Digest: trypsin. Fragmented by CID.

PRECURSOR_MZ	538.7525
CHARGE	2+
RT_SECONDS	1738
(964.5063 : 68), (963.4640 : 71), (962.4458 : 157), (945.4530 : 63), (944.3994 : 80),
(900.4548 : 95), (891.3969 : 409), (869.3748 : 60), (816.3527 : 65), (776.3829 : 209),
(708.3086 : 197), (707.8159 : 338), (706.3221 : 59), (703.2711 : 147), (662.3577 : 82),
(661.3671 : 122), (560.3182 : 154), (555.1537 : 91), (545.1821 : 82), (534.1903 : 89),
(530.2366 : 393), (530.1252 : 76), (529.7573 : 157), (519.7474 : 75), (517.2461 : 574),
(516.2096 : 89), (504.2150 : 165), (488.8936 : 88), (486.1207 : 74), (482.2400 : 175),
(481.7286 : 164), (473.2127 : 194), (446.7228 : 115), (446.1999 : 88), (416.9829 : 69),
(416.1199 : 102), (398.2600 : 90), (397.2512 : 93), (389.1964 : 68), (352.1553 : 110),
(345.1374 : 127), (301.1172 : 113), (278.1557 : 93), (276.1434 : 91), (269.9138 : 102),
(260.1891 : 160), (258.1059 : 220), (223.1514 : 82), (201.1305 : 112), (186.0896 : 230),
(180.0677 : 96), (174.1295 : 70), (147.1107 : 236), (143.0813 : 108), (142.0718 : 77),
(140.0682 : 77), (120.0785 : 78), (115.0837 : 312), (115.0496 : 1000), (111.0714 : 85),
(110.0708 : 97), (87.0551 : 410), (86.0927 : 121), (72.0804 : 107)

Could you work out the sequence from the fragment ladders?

Neutral precursor mass: 1075.490 Da, from m/z 538.7525 at charge 2+.

Series: y; read from: C-terminus; start: water plus a proton (19.018):
y1 147.1107: +128.0929 = K
y3 397.2512: +250.1405 = possibly H + L/I (order not shown)
y4 560.3182: +163.0670 = Y
y5 661.3671: +101.0489 = T
y6 776.3829: +115.0158 = D
y7 891.3969: +115.0140 = D
y8 962.4458: +71.0489 = A
Interval from the last y ion to the full peptide (MH+): 114.05 = possibly N, or G + G

b ladder, starting at 1.007 for a proton, read from the N-terminus:
b ion 115.0496: +114.0423 = possibly N, or G + G
b ion 186.0896: +71.0400 = A
b ion 301.1172: +115.0276 = D

The steps fix (114.0423 Da)ADDTY(250.1405 Da)K, where a mass stands for residues that they leave open.

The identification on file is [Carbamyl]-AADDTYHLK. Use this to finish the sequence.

The gap of 114.0423 is [Carbamyl]-A, calculated 114.043.
The gap of 250.1405 is HL, calculated 250.143.
The peptide's calculated mass is 1075.493 Da.

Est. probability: 85%
Fragment ions: y1 147.1107; y3 397.2512; y4 560.3182; y5 661.3671; y6 776.3829; y7 891.3969; y8 962.4458; y8^2+ 481.7286; b1 115.0496; b2 186.0896; b3 301.1172; y8-NH3^2+ 473.2127; a1 87.0551; precursor-H2O^2+ 529.7573; precursor-NH3^2+ 530.2366; imm(H) 110.0708